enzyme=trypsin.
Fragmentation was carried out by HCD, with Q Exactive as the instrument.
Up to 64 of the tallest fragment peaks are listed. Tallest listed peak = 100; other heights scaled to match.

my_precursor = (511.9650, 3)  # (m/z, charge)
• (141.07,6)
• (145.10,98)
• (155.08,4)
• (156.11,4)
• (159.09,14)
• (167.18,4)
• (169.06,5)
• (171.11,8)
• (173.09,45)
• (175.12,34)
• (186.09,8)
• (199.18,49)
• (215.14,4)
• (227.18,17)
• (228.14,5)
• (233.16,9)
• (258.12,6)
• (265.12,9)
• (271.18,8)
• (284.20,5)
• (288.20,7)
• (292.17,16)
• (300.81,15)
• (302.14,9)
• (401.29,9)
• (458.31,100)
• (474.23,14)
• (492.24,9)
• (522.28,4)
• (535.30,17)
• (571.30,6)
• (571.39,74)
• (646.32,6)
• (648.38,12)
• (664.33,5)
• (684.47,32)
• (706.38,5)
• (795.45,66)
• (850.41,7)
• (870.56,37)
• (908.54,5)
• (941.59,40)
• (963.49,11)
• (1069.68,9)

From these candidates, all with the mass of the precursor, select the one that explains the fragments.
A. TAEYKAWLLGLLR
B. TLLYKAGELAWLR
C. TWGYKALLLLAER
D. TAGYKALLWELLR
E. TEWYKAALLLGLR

Choose A, TAEYKAWLLGLLR.

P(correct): 0.99
Ions assigned: 458.31 y4; 145.10 a2; 571.39 y5; 199.18 internal-LL-CO; 173.09 b2; 941.59 y8; 870.56 y7; 175.12 y1; 684.47 y6; 227.18 internal-LL; 292.17 internal-YK; 159.09 imm W; 963.49 b8; 1069.68 y9; 302.14 b3; 492.24 internal-AEYK; 401.29 y3; 271.18 y2-NH3; 171.11 internal-LG; 850.41 b7; 288.20 y2; 258.12 internal-AW; 646.32 b6-H2O; 664.33 b6; 284.20 internal-LLG; 155.08 b2-H2O